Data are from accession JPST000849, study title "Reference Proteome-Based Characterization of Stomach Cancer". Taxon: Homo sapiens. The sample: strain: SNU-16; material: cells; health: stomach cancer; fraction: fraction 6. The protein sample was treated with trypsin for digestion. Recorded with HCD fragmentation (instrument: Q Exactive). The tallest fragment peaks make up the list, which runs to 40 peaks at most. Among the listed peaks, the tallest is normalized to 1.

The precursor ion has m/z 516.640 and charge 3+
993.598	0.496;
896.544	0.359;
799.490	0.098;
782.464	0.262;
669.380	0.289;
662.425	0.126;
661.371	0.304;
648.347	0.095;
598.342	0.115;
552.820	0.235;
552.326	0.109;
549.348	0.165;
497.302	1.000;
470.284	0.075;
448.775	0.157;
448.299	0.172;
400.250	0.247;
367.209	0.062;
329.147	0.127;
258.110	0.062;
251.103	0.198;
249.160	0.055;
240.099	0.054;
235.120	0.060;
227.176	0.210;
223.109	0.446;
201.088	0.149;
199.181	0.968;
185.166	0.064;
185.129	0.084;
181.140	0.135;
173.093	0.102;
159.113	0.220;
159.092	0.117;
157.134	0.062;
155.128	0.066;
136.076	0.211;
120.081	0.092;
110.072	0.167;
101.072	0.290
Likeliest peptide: LIAEQPPHLTPGIR(+6.02) 0.99
PTMs: a heavy SILAC label on R14; Elemental formula: C64[13C]6H116N20O19; Calculated mass: 1546.8927 Da; Matched intensity: 75%; Backbone bonds with an ion: 8 of 13; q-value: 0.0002; Protein: Phosphoserine phosphatase (PSPH, P78330); Protein positions: 79-92; Protein's organism: Homo sapiens; Precursor neutral mass: 1546.898 Da
What each peak is: 181.140: y1 +R(+6.02) | 448.299: y4 +PGI | 549.348: y5 +T | 662.425: y6 +L | 799.490: y7 +H | 400.250: y7^2 | 896.544: y8 +P | 448.775: y8^2 | 993.598: y9 +P | 497.302: y9^2 | 661.371: y12^2 +AEQ | 227.176: b2 +LI | 782.464: y7-NH3 | 552.326: y10-H2O^2 | 552.820: y10-NH3^2 | 199.181: a2 | 157.134: internal-IA-CO | 173.093: internal-AE-CO | 185.129: internal-IA | 201.088: internal-AE | 235.120: internal-PH | 240.099: internal-EQ-H2O | 258.110: internal-EQ | 329.147: internal-AEQ | 101.072: immonium Q | 110.072: immonium H